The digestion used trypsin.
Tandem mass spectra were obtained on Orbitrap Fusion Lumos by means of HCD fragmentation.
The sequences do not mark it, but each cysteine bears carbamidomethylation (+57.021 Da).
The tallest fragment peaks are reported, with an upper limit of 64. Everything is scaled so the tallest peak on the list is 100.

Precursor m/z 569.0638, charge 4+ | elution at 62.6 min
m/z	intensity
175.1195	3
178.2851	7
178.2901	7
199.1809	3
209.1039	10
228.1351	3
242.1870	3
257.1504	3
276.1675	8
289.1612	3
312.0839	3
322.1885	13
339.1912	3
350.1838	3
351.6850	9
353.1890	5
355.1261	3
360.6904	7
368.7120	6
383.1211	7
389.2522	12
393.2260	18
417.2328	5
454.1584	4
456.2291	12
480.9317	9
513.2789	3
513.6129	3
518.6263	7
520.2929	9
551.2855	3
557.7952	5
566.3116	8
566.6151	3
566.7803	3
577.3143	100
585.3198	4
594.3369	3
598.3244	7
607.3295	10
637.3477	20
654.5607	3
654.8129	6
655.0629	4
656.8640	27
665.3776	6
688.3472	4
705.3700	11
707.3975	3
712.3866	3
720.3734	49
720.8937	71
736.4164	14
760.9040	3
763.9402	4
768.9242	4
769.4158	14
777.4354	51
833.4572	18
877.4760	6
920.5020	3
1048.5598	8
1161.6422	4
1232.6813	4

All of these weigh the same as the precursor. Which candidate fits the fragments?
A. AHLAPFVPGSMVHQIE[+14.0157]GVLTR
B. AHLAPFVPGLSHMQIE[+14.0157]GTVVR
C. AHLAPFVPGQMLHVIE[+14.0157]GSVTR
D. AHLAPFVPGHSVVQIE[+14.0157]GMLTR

Candidate D, AHLAPFVPGHSVVQIE[+14.0157]GMLTR. b and y ions with a match: 15 for A, 13 for B, 14 for C and 26 for D.

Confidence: fairly confident, 90%
Peak assignments:
ion	m/z
y1+	175.1195
b2+	209.1039
internal-VQ	228.1351
internal-IE[+14.0157]	257.1504
y2+	276.1675
y5++	289.1612
b3+	322.1885
y6-H2O++	351.6850
y6++	360.6904
b7++	368.7120
y3+	389.2522
b4+	393.2260
b14+++	480.9317
y14+++	513.2789
y14+++ iso1	513.6129
b15+++	518.6263
y4+	520.2929
b11++	557.7952
b16+++	566.3116
y5+	577.3143
b17+++	585.3198
b12-H2O++	598.3244
b12++	607.3295
b6+	637.3477
b13++	656.8640
b14-NH3++	712.3866
y6+	720.3734
b14++	720.8937
b7+	736.4164
y14-NH3++	760.9040
b15-NH3++	768.9242
y14++	769.4158
b15++	777.4354
b17++	877.4760